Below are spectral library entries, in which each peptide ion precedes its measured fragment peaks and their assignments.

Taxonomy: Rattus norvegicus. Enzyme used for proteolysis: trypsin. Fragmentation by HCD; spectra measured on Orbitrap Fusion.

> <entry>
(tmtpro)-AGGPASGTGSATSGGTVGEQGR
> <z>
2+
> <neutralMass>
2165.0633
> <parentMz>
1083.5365
#MZ;Rel. Int.;ion
173.497;83;
173.501;193;
175.119;148;y1
230.170;196;
232.140;107;y2
233.180;96;
305.214;296;whole tag
348.256;303;a1
360.199;262;y3
376.252;728;b1
433.273;301;b2
462.300;93;a3
490.294;422;b3
546.263;153;y5
658.384;222;b5
720.429;126;
745.416;145;b6
812.979;125;
815.924;88;
860.420;111;y9
862.521;233;
874.494;260;
875.497;1000;
892.418;83;
947.454;142;y10
988.534;122;
1036.040;153;
1037.590;147;
1048.501;78;y11
1049.504;82;y11 iso1
1062.024;89;
1075.033;293;prec-NH3(2+)
1112.592;81;
1263.591;84;y14
1264.594;130;y14 iso1
1421.661;74;y16
1422.662;175;
1508.689;71;y17
1509.695;158;
1791.828;252;
Assignment confidence: 99%

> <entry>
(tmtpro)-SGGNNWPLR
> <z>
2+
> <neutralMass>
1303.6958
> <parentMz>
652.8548
#MZ;Rel. Int.;ion
158.092;78;y1-NH3
159.092;411;immonium W
173.502;119;
175.119;559;y1
183.149;149;
211.144;119;
230.170;170;
233.180;72;
271.176;87;y2-NH3
305.215;140;whole tag
323.225;59;
325.224;65;
368.229;520;y3-NH3
385.256;343;y3
392.247;118;b1
449.268;71;b2
451.320;90;
554.308;85;y4-NH3
571.335;185;y4
620.332;188;b4
644.342;85;prec-NH3(2+)
668.351;101;y5-NH3
685.377;62;y5
706.380;74;a5
734.375;539;b5
782.394;75;y6-NH3
892.459;162;a6
913.463;122;y8
920.454;132;b6
1000.495;77;
1075.539;145;
1126.543;126;
1127.543;129;
1131.559;121;
1132.560;138;
1143.566;520;
1144.566;888;
1147.577;638;
1149.584;916;
1150.585;1000;
Assignment confidence: 99%